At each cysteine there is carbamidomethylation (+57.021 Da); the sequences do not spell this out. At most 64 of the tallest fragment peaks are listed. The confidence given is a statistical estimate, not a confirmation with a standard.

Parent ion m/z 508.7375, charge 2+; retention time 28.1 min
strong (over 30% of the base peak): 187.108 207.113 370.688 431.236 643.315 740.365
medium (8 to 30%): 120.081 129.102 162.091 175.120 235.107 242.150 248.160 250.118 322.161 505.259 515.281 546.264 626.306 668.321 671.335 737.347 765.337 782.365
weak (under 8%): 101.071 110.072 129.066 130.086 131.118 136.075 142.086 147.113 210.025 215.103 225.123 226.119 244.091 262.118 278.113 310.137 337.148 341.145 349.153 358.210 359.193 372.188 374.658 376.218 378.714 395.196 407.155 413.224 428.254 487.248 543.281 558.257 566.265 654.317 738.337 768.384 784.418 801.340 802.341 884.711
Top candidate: SFNYEQTK, firm
Modified residues: none
Chemical formula: C45H65N11O16
Calculated mass: 1015.4611 Da
Intensity explained: 35%
Bonds covered: 6 of 7
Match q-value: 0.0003
Measured neutral mass: 1015.460 Da
Residues whose order the peaks leave open: S1-F2
Annotation:
207.113 a2
782.365 y6
120.081 Imm-F
668.321 y5
129.102 y1-H2O
765.337 y6-NH3
248.160 y2
235.107 b2
505.259 y4
147.113 y1
136.075 Imm-Y
407.155 NYE internal
359.193 y3-NH3
358.210 y3-H2O
376.218 y3
101.071 Imm-Q
487.248 y4-H2O
349.153 b3
130.086 y1-NH3

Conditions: The study covers Mus musculus and Rattus norvegicus. Enzymatic digestion was performed using trypsin.